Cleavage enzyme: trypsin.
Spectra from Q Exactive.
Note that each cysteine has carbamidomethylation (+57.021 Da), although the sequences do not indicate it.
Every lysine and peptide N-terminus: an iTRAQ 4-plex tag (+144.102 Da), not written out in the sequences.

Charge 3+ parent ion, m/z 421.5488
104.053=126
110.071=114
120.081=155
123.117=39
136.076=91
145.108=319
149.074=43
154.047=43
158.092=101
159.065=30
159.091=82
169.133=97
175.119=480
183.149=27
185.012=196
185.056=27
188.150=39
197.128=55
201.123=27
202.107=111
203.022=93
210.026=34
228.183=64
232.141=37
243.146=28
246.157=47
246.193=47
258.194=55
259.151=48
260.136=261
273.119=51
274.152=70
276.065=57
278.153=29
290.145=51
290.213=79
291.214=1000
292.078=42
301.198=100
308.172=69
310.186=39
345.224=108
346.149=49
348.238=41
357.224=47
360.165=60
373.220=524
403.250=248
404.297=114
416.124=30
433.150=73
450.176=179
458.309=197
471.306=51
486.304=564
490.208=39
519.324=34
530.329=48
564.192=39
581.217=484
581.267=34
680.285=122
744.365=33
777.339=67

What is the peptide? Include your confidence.
#1 DLLPVMCDR (99%)

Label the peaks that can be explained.
104.053 is Imm-M, 145.108 is intact tag, 158.092 is y1-NH3, 169.133 is PV-CO internal, 175.119 is y1, 197.128 is PV internal, 232.141 is a1, 260.136 is b1, 273.119 is y2-NH3, 276.065 is CD internal, 290.145 is y2, 292.078 is MC internal, 345.224 is a2, 373.220 is b2, 433.150 is y3-NH3, 450.176 is y3, 458.309 is a3, 486.304 is b3, 564.192 is y4-NH3, 581.217 is y4, 680.285 is y5, 777.339 is y6

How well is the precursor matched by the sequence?
The deviation from the calculated m/z of 421.5500 is -2.8 ppm.

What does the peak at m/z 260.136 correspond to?
It is b1 at m/z 260.136: the first residue (D), charge 1+.

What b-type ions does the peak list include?
b1, b2 and b3.

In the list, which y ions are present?
y1, y2, y3, y4, y5 and y6.